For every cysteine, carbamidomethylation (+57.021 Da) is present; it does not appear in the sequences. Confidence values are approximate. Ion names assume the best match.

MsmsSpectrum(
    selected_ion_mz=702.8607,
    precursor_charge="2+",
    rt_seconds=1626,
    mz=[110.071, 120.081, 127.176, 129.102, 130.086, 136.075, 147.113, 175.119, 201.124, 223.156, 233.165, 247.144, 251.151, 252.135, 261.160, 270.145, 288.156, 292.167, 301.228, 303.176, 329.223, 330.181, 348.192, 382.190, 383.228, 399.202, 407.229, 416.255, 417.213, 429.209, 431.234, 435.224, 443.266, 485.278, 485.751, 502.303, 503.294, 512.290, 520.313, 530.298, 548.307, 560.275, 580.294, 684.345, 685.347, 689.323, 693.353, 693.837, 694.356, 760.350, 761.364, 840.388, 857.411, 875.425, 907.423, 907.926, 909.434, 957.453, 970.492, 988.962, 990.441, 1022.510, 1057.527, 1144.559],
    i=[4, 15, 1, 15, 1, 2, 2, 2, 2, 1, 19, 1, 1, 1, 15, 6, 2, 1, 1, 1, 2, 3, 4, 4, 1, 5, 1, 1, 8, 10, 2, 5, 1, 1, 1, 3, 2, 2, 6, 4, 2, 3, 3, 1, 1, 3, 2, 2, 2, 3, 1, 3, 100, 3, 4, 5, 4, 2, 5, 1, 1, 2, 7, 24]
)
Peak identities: y1 +R (175.119); y2 +Q (303.176); y3 +Q (431.234); y4 +E (560.275); y5 +E (689.323); y6 +A (760.350); y7 +P (857.411); y7^2 (429.209); y8 +L (970.492); y8^2 (485.751); y9 +S (1057.527); y10 +S (1144.559); b2 +FL (261.160); b3 +S (348.192); b4 +S (435.224); b5 +L (548.307); y7-17 (840.388); b3-18 (330.181); b4-18 (417.213); b5-18 (530.298); a2 (233.165); a4 (407.229); a5 (520.313); internal LS (201.124); internal LSS-18 (270.145); internal LSS (288.156); imm. F (120.081)
Top candidate: FLSSLPAEEQQR [0.99]
Elemental formula: C61H97N17O21 | Theoretical neutral mass: 1403.7045 Da | Precursor error: +1.7 ppm | Cleavages seen: 10 of 11 | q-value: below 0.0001 | Order not shown by the fragments: F1-L2

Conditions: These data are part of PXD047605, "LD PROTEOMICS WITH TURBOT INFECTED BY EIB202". The origin of the sample is Scophthalmus maximus. The sample: material: liver lipid droplets; time: 48 hours post-injection; treatment: PBS injection (control). The proteins were cleaved with trypsin. Instrument: Q Exactive HF, HCD.